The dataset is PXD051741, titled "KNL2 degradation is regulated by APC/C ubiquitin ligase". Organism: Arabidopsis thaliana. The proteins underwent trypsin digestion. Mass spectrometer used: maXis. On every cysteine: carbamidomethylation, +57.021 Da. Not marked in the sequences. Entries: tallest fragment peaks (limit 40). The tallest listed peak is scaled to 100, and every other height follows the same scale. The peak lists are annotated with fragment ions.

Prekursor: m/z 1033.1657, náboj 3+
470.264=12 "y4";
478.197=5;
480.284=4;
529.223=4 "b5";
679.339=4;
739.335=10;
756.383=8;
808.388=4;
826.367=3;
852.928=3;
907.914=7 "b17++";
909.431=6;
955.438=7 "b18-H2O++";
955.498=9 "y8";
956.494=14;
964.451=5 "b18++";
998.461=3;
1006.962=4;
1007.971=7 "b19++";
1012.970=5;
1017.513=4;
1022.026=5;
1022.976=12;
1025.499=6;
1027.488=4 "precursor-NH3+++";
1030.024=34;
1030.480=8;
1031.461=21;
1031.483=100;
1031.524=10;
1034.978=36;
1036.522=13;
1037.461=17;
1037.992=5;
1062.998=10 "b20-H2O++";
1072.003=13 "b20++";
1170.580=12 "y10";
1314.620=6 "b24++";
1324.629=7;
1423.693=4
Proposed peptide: EIDGNPDFSNKDPGVTQISQPQM[Oxidation]IPEPK
Confidence: 60%
Also possible: none of these (40%)
Neutral mass: 3096.475 Da
Another precursor seems to contribute: M[Oxidation]YSELVSTNITEGGPYASK, charge 2, m/z 1031.98; its peaks: y7 679.339, b6 739.335, y8 808.388, b7 826.367, y9 909.431